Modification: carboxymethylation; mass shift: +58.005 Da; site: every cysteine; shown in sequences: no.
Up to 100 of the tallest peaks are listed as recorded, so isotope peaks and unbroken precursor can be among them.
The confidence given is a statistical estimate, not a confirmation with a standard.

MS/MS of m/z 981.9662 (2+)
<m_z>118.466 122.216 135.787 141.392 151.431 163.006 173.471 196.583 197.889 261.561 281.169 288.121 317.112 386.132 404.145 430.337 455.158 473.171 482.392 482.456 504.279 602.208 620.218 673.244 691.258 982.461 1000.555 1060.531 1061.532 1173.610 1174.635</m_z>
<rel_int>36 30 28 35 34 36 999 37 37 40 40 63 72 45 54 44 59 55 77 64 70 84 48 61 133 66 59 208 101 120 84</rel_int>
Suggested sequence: (fo)-SNSSSEAVLGQEELSAQAK [35%]
Observed mass: 1961.918 Da
Peak identities: 1060.531 (y10+), 691.258 (b7+), 1173.610 (y11+), 1061.532 (y10+ iso1), 602.208 (b6-H2O+), 317.112 (b3+), 504.279 (y5+), 288.121 (SEA internal), 673.244 (b7-H2O+), 473.171 (b5-H2O+), 404.145 (b4+), 620.218 (b6+), 386.132 (b4-H2O+)

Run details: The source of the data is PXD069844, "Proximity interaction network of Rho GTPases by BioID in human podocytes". The sample originates from Homo sapiens. Sample details: material: immortalized podocytes, streptavidin pulldown; treatment: BioID bait Cdc42; genotype: wild type. The digest was prepared with trypsin. Instrument for these spectra: Orbitrap Fusion.